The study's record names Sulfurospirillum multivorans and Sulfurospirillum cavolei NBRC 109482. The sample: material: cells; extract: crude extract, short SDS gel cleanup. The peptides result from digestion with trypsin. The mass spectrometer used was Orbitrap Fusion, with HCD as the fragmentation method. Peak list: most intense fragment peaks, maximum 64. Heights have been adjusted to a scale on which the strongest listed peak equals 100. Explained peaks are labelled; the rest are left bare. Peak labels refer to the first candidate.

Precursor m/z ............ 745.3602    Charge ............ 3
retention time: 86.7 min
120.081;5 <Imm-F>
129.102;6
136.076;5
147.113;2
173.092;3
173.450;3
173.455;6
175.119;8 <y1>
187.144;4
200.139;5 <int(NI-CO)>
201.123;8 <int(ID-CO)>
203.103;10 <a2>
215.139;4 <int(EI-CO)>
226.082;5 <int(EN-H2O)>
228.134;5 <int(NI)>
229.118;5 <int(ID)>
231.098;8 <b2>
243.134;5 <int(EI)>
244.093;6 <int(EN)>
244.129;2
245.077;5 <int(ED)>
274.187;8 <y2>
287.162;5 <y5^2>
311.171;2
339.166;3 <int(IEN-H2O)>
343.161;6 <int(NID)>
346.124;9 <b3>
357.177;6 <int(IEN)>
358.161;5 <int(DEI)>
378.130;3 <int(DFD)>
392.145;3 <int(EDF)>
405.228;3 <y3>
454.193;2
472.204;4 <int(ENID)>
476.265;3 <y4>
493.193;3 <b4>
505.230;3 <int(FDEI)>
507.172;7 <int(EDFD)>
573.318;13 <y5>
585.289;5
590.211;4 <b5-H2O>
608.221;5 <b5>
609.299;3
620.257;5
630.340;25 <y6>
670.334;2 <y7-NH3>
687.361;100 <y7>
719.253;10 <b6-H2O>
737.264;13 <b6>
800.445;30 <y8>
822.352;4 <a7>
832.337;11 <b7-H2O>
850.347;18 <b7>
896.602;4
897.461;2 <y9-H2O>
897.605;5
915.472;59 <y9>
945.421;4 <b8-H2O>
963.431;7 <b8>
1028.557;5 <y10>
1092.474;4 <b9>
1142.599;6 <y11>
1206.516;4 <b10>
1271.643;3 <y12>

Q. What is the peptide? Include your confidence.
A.
#1 TEDFDEIIENIDIGGPAMVR	99%